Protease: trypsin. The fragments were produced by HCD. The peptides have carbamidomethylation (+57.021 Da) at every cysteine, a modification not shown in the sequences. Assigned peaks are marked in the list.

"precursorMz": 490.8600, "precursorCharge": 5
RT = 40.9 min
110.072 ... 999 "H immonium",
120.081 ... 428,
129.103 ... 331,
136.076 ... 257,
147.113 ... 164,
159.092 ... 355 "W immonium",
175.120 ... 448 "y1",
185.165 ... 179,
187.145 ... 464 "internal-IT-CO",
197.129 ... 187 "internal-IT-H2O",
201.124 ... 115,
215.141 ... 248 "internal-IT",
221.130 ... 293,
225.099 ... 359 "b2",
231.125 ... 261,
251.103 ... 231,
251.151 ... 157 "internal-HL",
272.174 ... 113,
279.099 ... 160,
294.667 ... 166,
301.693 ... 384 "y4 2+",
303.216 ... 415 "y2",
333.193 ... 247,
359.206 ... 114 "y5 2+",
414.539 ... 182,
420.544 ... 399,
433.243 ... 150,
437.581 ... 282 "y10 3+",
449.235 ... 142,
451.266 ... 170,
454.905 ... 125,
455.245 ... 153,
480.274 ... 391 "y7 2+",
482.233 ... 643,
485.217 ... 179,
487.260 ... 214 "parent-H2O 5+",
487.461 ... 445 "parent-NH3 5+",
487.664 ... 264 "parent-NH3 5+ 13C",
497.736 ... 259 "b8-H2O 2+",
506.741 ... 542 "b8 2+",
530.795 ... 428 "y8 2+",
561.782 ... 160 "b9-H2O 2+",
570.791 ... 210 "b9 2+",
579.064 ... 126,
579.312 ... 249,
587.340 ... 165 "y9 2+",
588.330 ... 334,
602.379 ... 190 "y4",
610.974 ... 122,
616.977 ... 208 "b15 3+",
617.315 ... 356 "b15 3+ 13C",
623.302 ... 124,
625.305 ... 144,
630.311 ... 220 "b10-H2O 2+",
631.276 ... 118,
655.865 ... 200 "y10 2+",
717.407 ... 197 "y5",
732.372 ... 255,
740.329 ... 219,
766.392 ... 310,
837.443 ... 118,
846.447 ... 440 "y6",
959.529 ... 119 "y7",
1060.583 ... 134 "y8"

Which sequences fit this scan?
HSHLHREDKHITIEDLWKR (0.90)

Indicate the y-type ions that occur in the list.
y1, y2, y4, y5, y6, y7, y8, y9 and y10.